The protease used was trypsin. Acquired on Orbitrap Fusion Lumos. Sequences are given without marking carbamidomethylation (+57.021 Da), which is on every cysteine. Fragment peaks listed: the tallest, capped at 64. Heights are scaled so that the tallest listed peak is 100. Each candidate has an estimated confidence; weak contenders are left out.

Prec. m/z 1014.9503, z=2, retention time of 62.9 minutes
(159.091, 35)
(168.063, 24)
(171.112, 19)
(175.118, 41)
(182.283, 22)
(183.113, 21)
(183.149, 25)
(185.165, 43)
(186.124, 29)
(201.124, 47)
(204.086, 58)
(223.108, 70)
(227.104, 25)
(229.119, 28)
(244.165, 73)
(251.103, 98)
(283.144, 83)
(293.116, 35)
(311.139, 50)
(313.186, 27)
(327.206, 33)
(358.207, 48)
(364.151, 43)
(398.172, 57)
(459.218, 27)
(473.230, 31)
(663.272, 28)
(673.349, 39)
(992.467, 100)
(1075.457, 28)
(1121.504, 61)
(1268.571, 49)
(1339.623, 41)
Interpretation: SYFYEAFEGFDSIDNPK, near certain, 99%
Bonds covered: 10 of 16
Observed mass: 2027.886 Da
Fragment ions: 992.467 is y9, 251.103 is b2, 283.144 is int(YF-CO), 244.165 is y2, 223.108 is a2, 1121.504 is y10, 398.172 is b3, 311.139 is int(YF), 1268.571 is y11, 358.207 is y3, 201.124 is int(SI), 364.151 is int(YEA), 1339.623 is y12, 673.349 is y6, 473.230 is y4, 229.119 is int(ID), 459.218 is y8-H2O²⁺, 183.113 is int(SI-H2O)